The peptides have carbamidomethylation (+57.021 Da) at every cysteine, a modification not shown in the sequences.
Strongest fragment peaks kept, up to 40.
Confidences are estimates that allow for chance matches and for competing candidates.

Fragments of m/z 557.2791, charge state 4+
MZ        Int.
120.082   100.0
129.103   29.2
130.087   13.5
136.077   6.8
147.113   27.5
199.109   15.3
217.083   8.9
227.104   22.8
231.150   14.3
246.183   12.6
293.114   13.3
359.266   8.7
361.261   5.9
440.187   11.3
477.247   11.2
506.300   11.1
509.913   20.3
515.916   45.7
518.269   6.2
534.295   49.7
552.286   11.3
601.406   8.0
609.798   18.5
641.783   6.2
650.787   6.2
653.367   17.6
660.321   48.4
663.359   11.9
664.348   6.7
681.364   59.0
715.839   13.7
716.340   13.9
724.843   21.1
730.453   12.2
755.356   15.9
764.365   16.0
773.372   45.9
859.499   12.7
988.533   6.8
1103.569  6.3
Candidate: KIYEFPETDDEEENKLVK
Confidence: confident
Modifications: none
Error: +6.0 ppm
Backbone bonds with an ion: 13 of 17
Taxon: Homo sapiens
Neutral mass: 2225.087 Da
Matched peaks:
120.082,immonium F
681.364,b5
534.295,b4
660.321,y11 2+
773.372,y13 2+
515.916,y13 3+
129.103,y1-H2O
147.113,y1
227.104,internal PE
724.843,y12 2+
609.798,y10 2+
653.367,a5
764.365,y13-H2O 2+
199.109,internal PE-CO
716.340,y12-NH3 2+
715.839,y12-H2O 2+
130.087,y1-NH3
293.114,internal YE
859.499,y7
246.183,y2
730.453,y6
663.359,b5-H2O
440.187,internal YEF
552.286,y9 2+
506.300,a4
217.083,internal TD
359.266,y3
601.406,y5
136.077,immonium Y
988.533,y8
1103.569,y9

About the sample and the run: Organism of origin: Homo sapiens. Tandem mass spectra were obtained by HCD.